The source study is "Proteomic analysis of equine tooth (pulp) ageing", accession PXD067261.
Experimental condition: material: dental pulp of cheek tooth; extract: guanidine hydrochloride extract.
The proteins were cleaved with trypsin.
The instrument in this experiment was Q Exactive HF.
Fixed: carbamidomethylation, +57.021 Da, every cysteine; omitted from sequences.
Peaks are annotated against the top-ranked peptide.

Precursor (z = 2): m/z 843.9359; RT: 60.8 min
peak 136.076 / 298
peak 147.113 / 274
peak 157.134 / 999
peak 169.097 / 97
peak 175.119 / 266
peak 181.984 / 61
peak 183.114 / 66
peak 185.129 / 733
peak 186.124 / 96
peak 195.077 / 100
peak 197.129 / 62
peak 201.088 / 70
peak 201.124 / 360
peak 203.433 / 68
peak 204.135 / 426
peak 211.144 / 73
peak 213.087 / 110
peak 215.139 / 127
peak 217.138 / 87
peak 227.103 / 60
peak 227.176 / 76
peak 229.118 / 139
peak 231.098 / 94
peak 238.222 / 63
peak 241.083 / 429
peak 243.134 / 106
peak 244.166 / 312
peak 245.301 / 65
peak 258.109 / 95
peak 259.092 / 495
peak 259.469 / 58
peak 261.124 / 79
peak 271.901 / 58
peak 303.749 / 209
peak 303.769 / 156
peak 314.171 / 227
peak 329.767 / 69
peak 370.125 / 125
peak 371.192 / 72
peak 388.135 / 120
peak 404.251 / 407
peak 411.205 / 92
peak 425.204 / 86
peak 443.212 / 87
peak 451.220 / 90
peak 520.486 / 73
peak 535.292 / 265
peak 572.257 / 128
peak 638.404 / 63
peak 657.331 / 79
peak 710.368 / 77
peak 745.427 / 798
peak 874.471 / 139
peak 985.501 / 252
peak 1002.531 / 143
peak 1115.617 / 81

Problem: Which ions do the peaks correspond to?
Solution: 147.113 is y1+ +K, 204.135 is y2+ +G, 404.251 is y4+ +SL, 535.292 is y5+ +M, 745.427 is y7+ +PL, 874.471 is y8+ +E, 1002.531 is y9+ +Q, 1115.617 is y10+ +I, 185.129 is b2+ +AL, 314.171 is b3+ +E, 443.212 is b4+ +E, 572.257 is b5+ +E, 186.124 is y2-H2O+, 985.501 is y9-NH3+, 425.204 is b4-H2O+, 157.134 is a2+, 183.114 is internal-SL-H2O, 201.124 is internal-SL, 211.144 is internal-PL, 215.139 is internal-LE-CO, 227.103 is internal-EP, 231.098 is internal-EE-CO, 241.083 is internal-EE-H2O, 243.134 is internal-LE, 258.109 is internal-QE, 259.092 is internal-EE, 370.125 is internal-EEE-H2O, 371.192 is internal-EIQ, 388.135 is internal-EEE

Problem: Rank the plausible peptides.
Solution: ALEEEIQEPLMSLGK [99%]

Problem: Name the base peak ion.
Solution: The m/z 157.134 peak is a2+, meaning the first 2 residues (AL), charge 1+, minus CO.

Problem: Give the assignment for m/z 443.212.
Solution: m/z 443.212 is due to b4+, that is, the first 4 residues (ALEE), charge 1+.

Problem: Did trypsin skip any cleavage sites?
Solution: Missed sites: 0.